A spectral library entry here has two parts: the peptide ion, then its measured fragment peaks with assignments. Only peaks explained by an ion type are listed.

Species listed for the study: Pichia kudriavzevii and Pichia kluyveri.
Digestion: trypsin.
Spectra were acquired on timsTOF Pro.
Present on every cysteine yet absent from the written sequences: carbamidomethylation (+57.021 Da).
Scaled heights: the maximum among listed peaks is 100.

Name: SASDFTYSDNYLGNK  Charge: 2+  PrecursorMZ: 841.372
246.111[3] [b3]
318.175[24] [y3]
343.123[14] [b4-H2O]
361.134[24] [b4]
421.171[2] [int. ASDF]
431.261[29] [y4]
480.208[21] [a5]
490.195[20] [b5-H2O]
508.204[31] [b5]
581.257[5] [a6]
587.765[4] [y10++]
591.240[35] [b6-H2O]
594.325[18] [y5]
609.252[40] [b6]
652.307[3] [y11-H2O++]
661.308[7] [y11++]
708.369[21] [y6]
709.821[6] [y12-H2O++]
744.321[8] [a7]
753.333[11] [y13-H2O++]
754.307[23] [b7-H2O]
762.338[11] [y13++]
772.313[16] [b7]
823.393[33] [y7]
832.365[34] [p-H2O++]
859.349[7] [b8]
892.408[4] [y8-H2O]
893.397[4] [y8-NH3]
910.426[100] [y8]
974.382[3] [b9]
1056.451[2] [y9-NH3]
1073.492[81] [y9]
1157.523[3] [y10-NH3]
1174.537[58] [y10]
1251.477[4] [b11]
1321.607[10] [y11]
1436.639[6] [y12]
Confidence: very strong

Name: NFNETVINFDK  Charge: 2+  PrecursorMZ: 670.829
234.124[7] [a2]
245.093[2] [b2-NH3]
262.120[11] [b2]
262.141[2] [y2]
345.141[2] [int. NET]
359.132[6] [b3-NH3]
376.162[6] [b3]
409.209[10] [y3]
488.174[3] [b4-NH3]
505.204[19] [b4]
523.251[42] [y4]
531.272[3] [y9-H2O++]
540.276[3] [y9++]
588.245[5] [b5-H2O]
589.226[6] [b5-NH3]
604.802[4] [y10-H2O++]
606.253[3] [b5]
613.809[7] [y10++]
619.311[2] [y5-NH3]
636.337[59] [y5]
661.827[13] [p-H2O++]
662.318[31] [p-NH3++]
687.312[17] [b6-H2O]
688.299[8] [b6-NH3]
705.325[3] [b6]
735.406[51] [y6]
801.380[6] [b7-NH3]
818.405[7] [b7]
836.453[80] [y7]
947.483[8] [y8-H2O]
965.497[50] [y8]
1062.517[8] [y9-NH3]
1079.538[100] [y9]
Confidence: very strong